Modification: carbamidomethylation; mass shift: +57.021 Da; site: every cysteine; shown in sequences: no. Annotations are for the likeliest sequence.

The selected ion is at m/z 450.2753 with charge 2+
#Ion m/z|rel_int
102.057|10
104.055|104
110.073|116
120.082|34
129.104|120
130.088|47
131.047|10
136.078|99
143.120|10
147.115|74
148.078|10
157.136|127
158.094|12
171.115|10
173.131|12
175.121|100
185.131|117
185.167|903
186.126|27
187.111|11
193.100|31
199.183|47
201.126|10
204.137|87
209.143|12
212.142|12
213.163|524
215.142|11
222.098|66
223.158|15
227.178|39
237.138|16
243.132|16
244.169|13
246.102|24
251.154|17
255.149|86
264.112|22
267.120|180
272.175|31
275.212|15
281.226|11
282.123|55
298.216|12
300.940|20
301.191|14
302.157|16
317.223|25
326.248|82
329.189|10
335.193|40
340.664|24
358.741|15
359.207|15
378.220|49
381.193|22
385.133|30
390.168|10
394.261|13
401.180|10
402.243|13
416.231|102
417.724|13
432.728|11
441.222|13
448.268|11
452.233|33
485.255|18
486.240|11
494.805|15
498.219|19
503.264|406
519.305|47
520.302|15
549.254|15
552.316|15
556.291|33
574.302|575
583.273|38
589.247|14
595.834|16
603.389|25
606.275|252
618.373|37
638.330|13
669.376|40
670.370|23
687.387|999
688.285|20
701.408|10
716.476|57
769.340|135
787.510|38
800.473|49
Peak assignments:
- int(LA-CO), 157.136
- y1-NH3, 158.094
- y1, 175.121
- int(LA), 185.131
- a2, 185.167
- int(IL-CO), 199.183
- b2, 213.163
- int(IL), 227.178
- y5-H2O 2+, 243.132
- y2-NH3, 255.149
- y2, 272.175
- int(ILA), 298.216
- b3, 326.248
- int(LASG), 329.189
- y7-H2O 2+, 335.193
- y3, 359.207
- y4, 416.231
- y5-H2O, 485.255
- y5-NH3, 486.240
- y5, 503.264
- y6-H2O, 556.291
- y6, 574.302
- y7-H2O, 669.376
- y7, 687.387
- y8, 800.473
Proposed peptide: VILASGSPR (99%)
PTMs: none; Formula: C39H70N12O12; Error: +13.8 ppm; Cleavages seen: 8 of 8; Residues whose order the peaks leave open: none

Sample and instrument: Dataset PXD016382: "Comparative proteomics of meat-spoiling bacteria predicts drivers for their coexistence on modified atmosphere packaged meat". Sample conditions: material: bacterial cells; medium: meat simulation medium; time: exponential growth phase. For digestion, trypsin was used. Spectra from Q Exactive HF-X, fragmentation method HCD.